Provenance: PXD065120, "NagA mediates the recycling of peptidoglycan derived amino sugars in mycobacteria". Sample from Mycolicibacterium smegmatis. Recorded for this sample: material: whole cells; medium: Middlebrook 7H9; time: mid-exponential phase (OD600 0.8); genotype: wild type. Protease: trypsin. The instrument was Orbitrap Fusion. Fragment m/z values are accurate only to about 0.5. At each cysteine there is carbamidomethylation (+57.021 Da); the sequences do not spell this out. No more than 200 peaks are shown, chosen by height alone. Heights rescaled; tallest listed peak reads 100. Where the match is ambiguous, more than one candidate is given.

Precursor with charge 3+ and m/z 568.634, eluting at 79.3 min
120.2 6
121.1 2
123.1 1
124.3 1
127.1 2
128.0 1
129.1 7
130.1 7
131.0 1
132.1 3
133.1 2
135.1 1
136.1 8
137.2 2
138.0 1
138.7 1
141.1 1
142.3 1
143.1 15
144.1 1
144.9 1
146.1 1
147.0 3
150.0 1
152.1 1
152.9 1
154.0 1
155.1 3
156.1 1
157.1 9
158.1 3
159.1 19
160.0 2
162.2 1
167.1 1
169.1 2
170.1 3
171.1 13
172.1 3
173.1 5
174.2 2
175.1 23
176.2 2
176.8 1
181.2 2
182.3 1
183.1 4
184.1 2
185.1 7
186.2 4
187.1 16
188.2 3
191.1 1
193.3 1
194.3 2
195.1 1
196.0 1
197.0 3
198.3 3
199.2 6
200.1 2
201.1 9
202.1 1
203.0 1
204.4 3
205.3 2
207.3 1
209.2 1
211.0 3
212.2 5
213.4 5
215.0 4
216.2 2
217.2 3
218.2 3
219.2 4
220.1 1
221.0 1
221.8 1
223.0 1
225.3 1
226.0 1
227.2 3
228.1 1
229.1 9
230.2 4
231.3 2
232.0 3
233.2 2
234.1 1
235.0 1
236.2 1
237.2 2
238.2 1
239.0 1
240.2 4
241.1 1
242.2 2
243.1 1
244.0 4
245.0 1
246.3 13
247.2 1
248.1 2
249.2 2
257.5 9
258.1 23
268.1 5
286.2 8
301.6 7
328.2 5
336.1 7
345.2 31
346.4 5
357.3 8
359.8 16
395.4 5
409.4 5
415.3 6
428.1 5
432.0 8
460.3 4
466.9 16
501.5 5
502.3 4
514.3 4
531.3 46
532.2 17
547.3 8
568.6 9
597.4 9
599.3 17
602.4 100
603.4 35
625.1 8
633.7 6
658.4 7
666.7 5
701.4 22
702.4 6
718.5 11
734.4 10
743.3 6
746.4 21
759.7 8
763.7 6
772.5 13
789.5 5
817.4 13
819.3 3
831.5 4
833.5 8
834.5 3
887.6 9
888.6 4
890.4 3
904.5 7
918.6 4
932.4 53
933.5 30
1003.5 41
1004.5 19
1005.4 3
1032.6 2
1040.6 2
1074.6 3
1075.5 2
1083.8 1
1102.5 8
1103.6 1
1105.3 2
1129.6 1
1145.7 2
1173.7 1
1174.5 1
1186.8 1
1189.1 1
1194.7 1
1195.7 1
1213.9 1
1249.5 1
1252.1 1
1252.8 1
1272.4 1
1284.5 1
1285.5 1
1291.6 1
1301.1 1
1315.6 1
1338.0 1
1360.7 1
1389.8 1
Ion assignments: 120.2 (immonium F) | 157.1 (y1-H2O) | 159.1 (immonium W) | 171.1 (a2) | 175.1 (y1) | 199.2 (b2) | 229.1 (y2-NH3) | 246.3 (y2) | 328.2 (y3-NH3) | 345.2 (y3) | 466.9 (b8^2+) | 514.3 (y4-NH3) | 531.3 (y4) | 532.2 (y4 13C) | 599.3 (b5) | 602.4 (y5) | 603.4 (y5 13C) | 701.4 (y6) | 702.4 (y6 13C) | 718.5 (a6) | 746.4 (b6) | 772.5 (y7) | 817.4 (b7) | 887.6 (y8) | 888.6 (y8 13C) | 932.4 (b8) | 933.5 (b8 13C) | 1003.5 (b9) | 1004.5 (b9 13C) | 1102.5 (b10) | 1103.6 (b10 13C)
Proposed sequence: VVREDFADAVAWVAR [confident, 99%]
Modified residues: none
Elemental formula: C77H118N22O22
Calculated monoisotopic mass: 1702.8791 Da
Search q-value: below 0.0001
Precursor neutral mass: 1702.880 Da
Stretches of unproven order: R3-D5